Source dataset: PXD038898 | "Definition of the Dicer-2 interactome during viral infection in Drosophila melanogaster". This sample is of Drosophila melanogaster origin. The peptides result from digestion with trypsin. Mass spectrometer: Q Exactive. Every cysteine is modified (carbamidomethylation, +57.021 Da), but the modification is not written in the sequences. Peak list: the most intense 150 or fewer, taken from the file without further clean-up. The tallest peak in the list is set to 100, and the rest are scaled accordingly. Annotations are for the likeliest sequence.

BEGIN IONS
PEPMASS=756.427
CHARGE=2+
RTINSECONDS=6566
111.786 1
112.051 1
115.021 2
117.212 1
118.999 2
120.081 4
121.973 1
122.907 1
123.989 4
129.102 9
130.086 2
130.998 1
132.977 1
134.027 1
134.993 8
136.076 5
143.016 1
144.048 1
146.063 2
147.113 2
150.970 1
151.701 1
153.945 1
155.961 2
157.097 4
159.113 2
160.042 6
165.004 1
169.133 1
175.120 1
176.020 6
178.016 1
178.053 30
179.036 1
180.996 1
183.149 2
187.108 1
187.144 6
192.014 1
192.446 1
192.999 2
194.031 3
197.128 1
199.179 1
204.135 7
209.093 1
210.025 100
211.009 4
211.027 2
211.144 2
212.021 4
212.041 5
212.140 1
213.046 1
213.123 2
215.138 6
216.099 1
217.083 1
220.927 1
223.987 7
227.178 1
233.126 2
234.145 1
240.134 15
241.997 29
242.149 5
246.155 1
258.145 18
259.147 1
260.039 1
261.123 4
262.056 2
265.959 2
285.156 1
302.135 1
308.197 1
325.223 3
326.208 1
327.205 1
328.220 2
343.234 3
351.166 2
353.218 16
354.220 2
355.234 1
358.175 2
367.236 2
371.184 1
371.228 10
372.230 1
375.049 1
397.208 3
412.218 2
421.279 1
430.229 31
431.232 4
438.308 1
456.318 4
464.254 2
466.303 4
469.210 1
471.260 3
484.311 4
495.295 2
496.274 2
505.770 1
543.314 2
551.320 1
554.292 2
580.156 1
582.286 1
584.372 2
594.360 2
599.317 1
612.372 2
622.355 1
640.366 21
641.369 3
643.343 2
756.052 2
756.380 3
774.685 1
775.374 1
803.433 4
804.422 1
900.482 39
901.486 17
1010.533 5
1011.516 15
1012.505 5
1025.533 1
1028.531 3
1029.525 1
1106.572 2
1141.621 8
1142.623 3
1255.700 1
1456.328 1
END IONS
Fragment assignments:
m/z 147.113: y1
m/z 204.135: y2
m/z 430.229: y4
m/z 543.314: y5
m/z 640.366: y6
m/z 803.433: y7
m/z 900.482: y8
m/z 1028.531: y9
m/z 1141.621: y10
m/z 157.097: b2
m/z 258.145: b3
m/z 371.228: b4
m/z 484.311: b5
m/z 612.372: b6
m/z 130.086: y1-NH3
m/z 187.108: y2-NH3
m/z 412.218: y4-H2O
m/z 622.355: y6-H2O
m/z 1010.533: y9-H2O
m/z 1011.516: y9-NH3
m/z 505.770: y9-H2O^2
m/z 240.134: b3-H2O
m/z 353.218: b4-H2O
m/z 466.303: b5-H2O
m/z 594.360: b6-H2O
m/z 129.102: a2
m/z 343.234: a4
m/z 456.318: a5
m/z 183.149: internal PL-CO
m/z 187.144: internal TI-CO
m/z 197.128: internal TI-H2O
m/z 211.144: internal PL
m/z 215.138: internal TI
m/z 233.126: internal PY-CO
m/z 242.149: internal LQ
m/z 261.123: internal PY
m/z 308.197: internal PLP
m/z 355.234: internal ILQ
m/z 358.175: internal PYP
m/z 397.208: internal LPEG
m/z 471.260: internal PYPL
m/z 136.076: immonium Y
m/z 259.147: b3 isotope
m/z 354.220: b4-H2O isotope
m/z 372.230: b4 isotope
m/z 431.232: y4 isotope
m/z 641.369: y6 isotope
m/z 901.486: y8 isotope
m/z 1142.623: y10 isotope
Candidate peptides:
1) GVTILQPYPLPEGK 99%
Elemental formula: C71H114N16O20
Calculated mass: 1510.8395 Da
Explained intensity: 49%
Bond coverage: 11 of 13
Protein: Mediator of RNA polymerase II transcription subunit 20 (MED20, P91641)
Protein positions: 2-15
Organism: Drosophila melanogaster
Neutral mass: 1510.839 Da
Stretches of unproven order: G1-V2, P11-E12